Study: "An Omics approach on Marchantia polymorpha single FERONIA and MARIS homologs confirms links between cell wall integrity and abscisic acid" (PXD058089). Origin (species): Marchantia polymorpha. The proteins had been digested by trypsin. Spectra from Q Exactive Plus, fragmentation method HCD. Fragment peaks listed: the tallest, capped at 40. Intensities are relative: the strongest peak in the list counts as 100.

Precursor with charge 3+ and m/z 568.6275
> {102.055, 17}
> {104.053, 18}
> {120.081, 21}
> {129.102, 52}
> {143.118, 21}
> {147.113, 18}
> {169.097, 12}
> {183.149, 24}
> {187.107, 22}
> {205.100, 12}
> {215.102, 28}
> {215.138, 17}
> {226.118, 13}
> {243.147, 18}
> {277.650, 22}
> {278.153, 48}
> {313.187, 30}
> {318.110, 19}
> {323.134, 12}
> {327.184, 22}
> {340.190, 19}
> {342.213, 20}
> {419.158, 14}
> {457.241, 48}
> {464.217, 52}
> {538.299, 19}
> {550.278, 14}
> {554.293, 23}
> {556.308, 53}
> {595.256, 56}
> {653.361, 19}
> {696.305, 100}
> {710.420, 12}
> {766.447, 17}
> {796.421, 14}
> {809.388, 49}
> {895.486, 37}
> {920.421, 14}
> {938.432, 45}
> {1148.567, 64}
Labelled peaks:
- y1 +K, 147.113
- y2 +M, 278.153
- y4 +GE, 464.217
- y5 +M, 595.256
- y6 +T, 696.305
- y7 +I, 809.388
- y8 +E, 938.432
- y10 +PI, 1148.567
- b2 +VD, 215.102
- b4 +NK, 457.241
- b5 +V, 556.308
- b6 +P, 653.361
- b6^2, 327.184
- b7 +I, 766.447
- b8 +E, 895.486
- y1-H2O, 129.102
- y8-H2O, 920.421
- b5-H2O, 538.299
- a2, 187.107
- int. IT, 215.138
- int. NK, 243.147
- int. MGE, 318.110
- int. NKV, 342.213
- int. TMGE, 419.158
- immonium E, 102.055
- immonium M, 104.053
Interpretation: VDNKVPIEITMGEMK, 0.99
Modifications: none; Calculated mass: 1702.8634 Da; Error: -1.6 ppm; Cleavages seen: 11 of 14; Measured neutral mass: 1702.861 Da; Residues the ladder does not order: V1-D2, N3-K4, G12-E13